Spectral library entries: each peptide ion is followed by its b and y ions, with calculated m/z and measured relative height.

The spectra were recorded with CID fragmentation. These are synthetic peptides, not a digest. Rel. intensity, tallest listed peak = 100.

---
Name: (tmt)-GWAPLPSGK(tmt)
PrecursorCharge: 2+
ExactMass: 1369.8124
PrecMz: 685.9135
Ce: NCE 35
peak_list:
  287.19: 9  # b1
  309.19: 1  # y4^2+
  376.28: 4  # y1
  433.30: 7  # y2
  473.27: 44  # b2
  520.33: 4  # y3
  542.82: 4  # y8^2+
  544.31: 65  # b3
  617.38: 77  # y4
  641.36: 7  # b4
  730.47: 6  # y5
  754.44: 34  # b5
  827.52: 100  # y6
  898.56: 29  # y7
  938.53: 3  # b7
  995.55: 2  # b8
  1084.64: 6  # y8

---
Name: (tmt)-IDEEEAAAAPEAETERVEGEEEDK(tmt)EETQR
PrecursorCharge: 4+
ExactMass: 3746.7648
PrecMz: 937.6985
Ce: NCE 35
peak_list:
  303.18: 1  # y2
  343.25: 8  # b1
  404.23: 16  # y3
  533.27: 18  # y4
  587.32: 4  # b3
  602.96: 2  # y13^3+
  632.32: 19  # y8^2+
  698.00: 34  # y15^3+
  761.37: 3  # y10^2+
  774.70: 3  # y17^3+
  841.39: 1  # y19^3+
  845.41: 74  # b5
  854.40: 9  # y12^2+
  897.42: 17  # y21^3+
  903.93: 10  # y13^2+
  916.45: 43  # b6
  944.78: 10  # y23^3+
  971.47: 5  # b16^2+
  987.48: 41  # b7
  1011.48: 1  # y25^3+
  1019.57: 20  # y6
  1021.00: 11  # b17^2+
  1058.52: 46  # b8
  1072.51: 41  # b25^3+
  1097.50: 55  # y27^3+
  1114.03: 2  # b19^2+
  1129.56: 55  # b9
  1134.60: 9  # y7
  1135.85: 41  # y28^3+
  1161.55: 6  # y17^2+
  1178.55: 17  # b20^2+
  1197.07: 1  # y18^2+
  1226.61: 1  # b10
  1243.07: 11  # b21^2+
  1261.59: 9  # y19^2+
  1263.64: 2  # y8
  1307.60: 22  # b22^2+
  1310.11: 67  # y20^2+
  1355.65: 12  # b11
  1365.11: 100  # b23^2+
  1381.15: 15  # y22^2+
  1392.68: 2  # y9
  1416.67: 15  # y23^2+
  1426.69: 1  # b12
  1452.19: 10  # y24^2+
  1516.71: 4  # y25^2+
  1521.72: 1  # y10
  1555.73: 4  # b13
  1578.74: 5  # y11
  1581.23: 1  # y26^2+
  1645.75: 1  # y27^2+
  1672.78: 3  # b26^2+
  1703.27: 2  # y28^2+
  1707.79: 1  # y12
  1785.82: 4  # b15
  1787.33: 4  # b28^2+

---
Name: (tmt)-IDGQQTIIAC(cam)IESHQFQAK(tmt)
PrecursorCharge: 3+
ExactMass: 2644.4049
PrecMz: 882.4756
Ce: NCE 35
peak_list:
  343.25: 7  # b1
  376.28: 20  # y1
  447.31: 14  # y2
  458.28: 15  # b2
  494.28: 6  # y6^2+
  515.30: 3  # b3
  537.80: 8  # y7^2+
  575.37: 17  # y3
  602.32: 12  # y8^2+
  643.36: 7  # b4
  658.86: 4  # y9^2+
  722.44: 48  # y4
  738.88: 7  # y10^2+
  771.42: 7  # b5
  774.40: 9  # y11^2+
  830.94: 13  # y12^2+
  850.50: 100  # y5
  872.47: 14  # b6
  898.46: 5  # b14^2+
  938.00: 4  # y14^2+
  962.49: 26  # b15^2+
  985.55: 21  # b7
  987.56: 13  # y6
  1002.03: 3  # y15^2+
  1036.03: 21  # b16^2+
  1074.59: 12  # y7
  1094.57: 26  # y17^2+
  1098.64: 16  # b8
  1100.06: 18  # b17^2+
  1135.58: 18  # b18^2+
  1152.09: 11  # y18^2+
  1169.67: 15  # b9
  1203.63: 15  # y8
  1316.72: 4  # y9
  1329.70: 5  # b10
  1442.79: 5  # b11
  1476.75: 4  # y10
  1547.78: 6  # y11
  1571.83: 8  # b12
  1658.86: 4  # b13
  1660.87: 3  # y12

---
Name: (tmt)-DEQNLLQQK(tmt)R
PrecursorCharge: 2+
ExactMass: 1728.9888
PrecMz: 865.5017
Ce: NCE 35
peak_list:
  345.20: 10  # b1
  474.24: 8  # b2
  532.38: 3  # y2
  564.86: 2  # y7^2+
  602.30: 4  # b3
  628.89: 15  # y8^2+
  660.44: 5  # y3
  693.41: 100  # y9^2+
  716.34: 9  # b4
  778.45: 12  # b9^2+
  788.49: 29  # y4
  829.43: 10  # b5
  901.58: 10  # y5
  942.51: 8  # b6
  1014.66: 5  # y6
  1070.57: 5  # b7
  1128.71: 6  # y7
  1198.63: 3  # b8
  1256.76: 7  # y8
  1385.81: 8  # y9
  1555.88: 10  # b9

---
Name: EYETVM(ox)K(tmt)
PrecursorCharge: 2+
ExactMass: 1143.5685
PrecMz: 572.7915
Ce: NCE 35
peak_list:
  293.11: 2  # b2
  362.22: 9  # y4^2+
  376.28: 27  # y1
  422.16: 4  # b3
  426.74: 8  # y5^2+
  508.27: 4  # y6^2+
  523.20: 100  # b4
  622.27: 29  # b5
  723.43: 17  # y4
  769.31: 4  # b6
  852.47: 4  # y5
  1015.53: 1  # y6

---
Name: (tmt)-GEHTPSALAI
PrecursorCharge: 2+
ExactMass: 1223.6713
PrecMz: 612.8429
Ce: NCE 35
peak_list:
  419.72: 3  # b6^2+
  455.24: 31  # b7^2+
  511.78: 81  # b8^2+
  547.30: 100  # b9^2+
  553.29: 4  # b3
  571.34: 8  # y6
  654.34: 13  # b4
  672.39: 2  # y7
  838.43: 1  # b6
  909.46: 3  # b7

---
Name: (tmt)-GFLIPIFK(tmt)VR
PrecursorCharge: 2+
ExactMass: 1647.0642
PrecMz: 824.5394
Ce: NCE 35
peak_list:
  287.19: 4  # b1
  434.26: 19  # b2
  446.30: 2  # y5^2+
  494.83: 4  # y6^2+
  547.34: 58  # b3
  551.37: 2  # y7^2+
  607.91: 2  # y8^2+
  631.45: 14  # y3
  660.43: 62  # b4
  681.45: 4  # y9^2+
  687.95: 7  # b8^2+
  737.48: 13  # b9^2+
  757.48: 2  # b5
  778.51: 15  # y4
  870.57: 3  # b6
  891.60: 2  # y5
  988.65: 100  # y6
  1017.63: 1  # b7
  1101.73: 19  # y7
  1214.82: 15  # y8
  1361.89: 4  # y9
  1374.89: 2  # b8
  1473.96: 3  # b9

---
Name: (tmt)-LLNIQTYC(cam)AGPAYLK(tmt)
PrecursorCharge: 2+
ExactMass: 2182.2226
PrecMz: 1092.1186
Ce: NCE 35
peak_list:
  343.25: 18  # b1
  376.28: 51  # y1
  456.34: 35  # b2
  474.79: 5  # y7^2+
  489.36: 31  # y2
  554.80: 2  # y8^2+
  570.38: 72  # b3
  636.34: 1  # y9^2+
  652.42: 40  # y3
  683.47: 59  # b4
  686.86: 3  # y10^2+
  723.46: 6  # y4
  811.52: 57  # b5
  820.51: 52  # y5
  877.53: 100  # y6
  912.57: 46  # b6
  948.57: 43  # y7
  1075.63: 40  # b7
  1108.60: 53  # y8
  1235.67: 38  # b8
  1271.67: 57  # y9
  1306.70: 51  # b9
  1363.72: 39  # b10
  1372.71: 65  # y10
  1460.78: 2  # b11
  1500.77: 48  # y11
  1531.81: 18  # b12
  1613.86: 15  # y12
  1694.88: 16  # b13
  1727.90: 25  # y13
  1807.96: 25  # b14
  1840.98: 15  # y14

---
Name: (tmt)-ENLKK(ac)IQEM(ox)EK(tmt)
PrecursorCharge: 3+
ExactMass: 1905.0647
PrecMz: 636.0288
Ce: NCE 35
peak_list:
  326.68: 7  # y3^2+
  357.72: 2  # b4^2+
  359.21: 2  # b1
  376.28: 47  # y1
  391.20: 9  # y4^2+
  442.77: 24  # b5^2+
  455.23: 22  # y5^2+
  473.26: 2  # b2
  499.32: 35  # b6^2+
  505.32: 44  # y2
  511.77: 18  # y6^2+
  563.35: 23  # b7^2+
  586.34: 8  # b3
  596.83: 23  # y7^2+
  627.87: 21  # b8^2+
  652.35: 39  # y3
  660.87: 2  # y8^2+
  701.38: 16  # b9^2+
  714.43: 26  # b4
  717.42: 8  # y9^2+
  765.91: 13  # b10^2+
  774.44: 2  # y10^2+
  781.40: 63  # y4
  884.54: 15  # b5
  909.45: 100  # y5
  997.62: 25  # b6
  1022.54: 11  # y6
  1125.68: 4  # b7
  1192.64: 1  # y7

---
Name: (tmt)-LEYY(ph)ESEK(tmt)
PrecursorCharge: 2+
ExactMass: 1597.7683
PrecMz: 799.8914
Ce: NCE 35
peak_list:
  343.25: 44  # b1
  376.28: 51  # y1
  472.30: 76  # b2
  505.32: 17  # y2
  592.35: 58  # y3
  635.36: 29  # b3
  721.39: 70  # y4
  878.39: 18  # b4
  964.42: 28  # y5
  1007.43: 46  # b5
  1094.46: 8  # b6
  1127.49: 100  # y6
  1223.51: 49  # b7

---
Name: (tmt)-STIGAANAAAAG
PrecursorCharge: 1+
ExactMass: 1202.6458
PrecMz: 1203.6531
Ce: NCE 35
peak_list:
  418.25: 5  # b2
  531.33: 14  # b3
  588.36: 14  # b4
  659.39: 21  # b5
  730.43: 25  # b6
  844.47: 40  # b7
  887.46: 7  # y11
  915.51: 65  # b8
  986.55: 92  # b9
  1057.58: 100  # b10
  1128.62: 84  # b11

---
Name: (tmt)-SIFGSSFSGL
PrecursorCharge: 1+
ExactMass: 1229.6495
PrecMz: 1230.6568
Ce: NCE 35
peak_list:
  423.22: 1  # y4
  430.29: 24  # b2
  577.35: 46  # b3
  597.29: 2  # y6
  634.38: 27  # b4
  654.31: 2  # y7
  721.41: 40  # b5
  801.38: 13  # y8
  808.44: 54  # b6
  914.46: 8  # y9
  955.51: 75  # b7
  1042.54: 100  # b8
  1099.56: 81  # b9